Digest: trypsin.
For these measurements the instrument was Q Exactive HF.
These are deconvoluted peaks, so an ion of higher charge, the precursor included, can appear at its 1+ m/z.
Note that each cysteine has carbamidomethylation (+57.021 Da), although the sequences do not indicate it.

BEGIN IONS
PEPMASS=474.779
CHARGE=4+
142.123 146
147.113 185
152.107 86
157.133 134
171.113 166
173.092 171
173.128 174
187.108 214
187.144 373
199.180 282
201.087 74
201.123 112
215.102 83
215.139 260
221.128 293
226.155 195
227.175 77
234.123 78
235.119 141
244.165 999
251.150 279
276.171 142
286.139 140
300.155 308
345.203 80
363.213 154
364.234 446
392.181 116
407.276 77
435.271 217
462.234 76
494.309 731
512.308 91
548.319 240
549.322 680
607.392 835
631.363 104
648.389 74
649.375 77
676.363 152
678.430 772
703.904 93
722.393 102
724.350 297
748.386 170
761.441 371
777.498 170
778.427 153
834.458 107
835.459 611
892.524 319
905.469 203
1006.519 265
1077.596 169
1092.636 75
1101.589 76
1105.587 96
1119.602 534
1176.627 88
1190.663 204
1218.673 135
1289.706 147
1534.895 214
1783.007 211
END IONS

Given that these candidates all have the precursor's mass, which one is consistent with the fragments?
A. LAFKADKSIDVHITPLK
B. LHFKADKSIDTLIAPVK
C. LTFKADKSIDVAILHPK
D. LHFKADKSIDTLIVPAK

C, peptide LTFKADKSIDVAILHPK. Matches (b and y ions) = 2 for A, 4 for B, 17 for C and 4 for D.

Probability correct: 99%
Annotated peaks: 147.113 y(1), 171.113 internal-VA, 173.128 internal-SI-CO, 187.108 internal-DV-CO, 187.144 a(2), 199.180 internal-IL-CO, 201.123 internal-SI, 215.102 internal-DV, 215.139 b(2), 226.155 y(2)-H2O, 227.175 internal-IL, 235.119 internal-HP, 244.165 y(2), 251.150 internal-LH, 276.171 internal-FK, 286.139 internal-DVA, 363.213 y(3)-H2O, 364.234 internal-ILH, 435.271 internal-AILH, 462.234 internal-FKAD, 494.309 y(4), 512.308 y(14) 3+, 607.392 y(5), 676.363 b(6), 678.430 y(6), 703.904 y(13) 2+, 777.498 y(7), 892.524 y(8), 1092.636 y(10), 1101.589 b(10)-H2O, 1119.602 b(10), 1218.673 b(11), 1289.706 b(12), 1534.895 y(14), 1783.007 y(16)